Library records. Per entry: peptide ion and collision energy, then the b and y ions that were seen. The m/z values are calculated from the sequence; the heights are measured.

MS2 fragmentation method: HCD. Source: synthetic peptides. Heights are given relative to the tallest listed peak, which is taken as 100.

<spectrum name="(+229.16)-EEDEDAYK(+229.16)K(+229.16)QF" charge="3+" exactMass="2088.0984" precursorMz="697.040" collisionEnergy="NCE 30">
<mz>359.213 488.255 504.834 586.366 603.282 621.884 651.403 679.398 719.859 732.325 743.919 801.432 847.352 865.954 918.389</mz>
<I>9 5 4 6 21 100 5 7 5 2 17 3 21 3 2</I>
<annotation>"b1" "b2" "y4++" "y5++" "b3" "y6++" "y3" "y7++" "b8++" "b4" "y8++" "y9++" "b5" "y10++" "b6"</annotation>
</spectrum>

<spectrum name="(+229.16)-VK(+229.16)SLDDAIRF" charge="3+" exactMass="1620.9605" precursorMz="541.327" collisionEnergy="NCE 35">
<mz>166.086 322.187 329.239 343.752 387.268 435.271 443.810 501.323 506.309 558.837 594.355 621.336 647.372 650.897 736.362 849.446 936.479 1187.704</mz>
<I>5 2 7 9 7 1 6 44 41 100 50 20 11 17 5 2 3 1</I>
<annotation>"y1" "y2" "b1" "b2++" "b3++" "y3" "b4++" "b5++" "y4" "b6++" "b7++" "y5" "y9++" "b8++" "y6" "y7" "y8" "b7"</annotation>
</spectrum>

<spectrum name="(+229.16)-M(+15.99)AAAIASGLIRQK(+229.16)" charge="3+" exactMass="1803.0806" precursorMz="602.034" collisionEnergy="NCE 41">
<mz>330.721 376.276 377.206 387.263 443.805 448.243 472.316 504.334 515.832 519.280 551.351 590.317 607.893 643.411 660.435 678.930 703.401 714.448 773.519 774.438 861.470 918.492 943.625 1030.657 1101.694 1214.778 1285.815 1356.852</mz>
<I>5 53 10 5 3 5 17 59 10 10 14 27 19 87 8 63 14 100 7 5 4 9 17 30 54 22 16 10</I>
<annotation>"y3++" "y1" "b1" "y4++" "y5++" "b2" "y6++" "y2" "y7++" "b3" "y8++" "b4" "y9++" "y10++" "y3" "y11++" "b5" "y12++" "y4" "b6" "b7" "b8" "y6" "y7" "y8" "y9" "y10" "y11"</annotation>
</spectrum>

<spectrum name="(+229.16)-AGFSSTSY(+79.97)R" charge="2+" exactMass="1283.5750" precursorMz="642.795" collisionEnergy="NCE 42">
<mz>175.119 301.207 358.229 418.149 505.181 505.297 592.329 606.228 679.361 693.260 780.292 780.409 867.441 927.361 984.382</mz>
<I>100 48 42 14 12 42 36 9 26 11 13 15 12 7 20</I>
<annotation>"y1" "b1" "b2" "y2" "y3" "b3" "b4" "y4" "b5" "y5" "y6" "b6" "b7" "y7" "y8"</annotation>
</spectrum>

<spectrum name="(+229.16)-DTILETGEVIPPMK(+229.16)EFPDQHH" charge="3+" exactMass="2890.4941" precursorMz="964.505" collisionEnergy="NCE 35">
<mz>156.077 293.136 345.197 421.194 446.245 559.329 633.274 672.413 747.872 780.342 796.398 801.456 852.940 902.503 959.525 1056.587 1088.567 1130.121 1187.636 1236.161 1300.720 1397.683 1494.736 1591.789</mz>
<I>85 15 19 7 24 45 16 57 5 9 54 64 3 25 47 7 100 5 60 7 31 3 9 24</I>
<annotation>"y1" "y2" "b1" "y3" "b2" "b3" "y5" "b4" "y10++" "y6" "y11++" "b5" "y12++" "b6" "b7" "b15++" "b8" "b16++" "b9" "b18++" "b10" "y9" "y10" "y11"</annotation>
</spectrum>

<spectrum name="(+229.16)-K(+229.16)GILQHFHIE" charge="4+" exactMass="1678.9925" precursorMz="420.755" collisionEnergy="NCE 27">
<mz>148.060 261.145 294.218 322.728 341.669 379.270 398.203 428.273 435.812 473.959 499.842 511.654 545.272 547.293 568.371 641.905 682.331 710.435 998.676</mz>
<I>37 19 1 4 12 47 13 14 56 100 66 11 13 1 46 49 10 3 1</I>
<annotation>"y1" "y2" "b1++" "b2++" "y5++" "b3++" "y3" "b7+++" "b4++" "b8+++" "b5++" "b9+++" "y4" "y9++" "b6++" "b7++" "y5" "b8++" "b5"</annotation>
</spectrum>

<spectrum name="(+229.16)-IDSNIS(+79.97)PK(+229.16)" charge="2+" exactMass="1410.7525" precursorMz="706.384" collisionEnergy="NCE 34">
<mz>343.254 376.276 458.281 473.328 545.313 659.356 772.440</mz>
<I>17 27 30 100 6 21 9</I>
<annotation>"b1" "y1" "b2" "y2" "b3" "b4" "b5"</annotation>
</spectrum>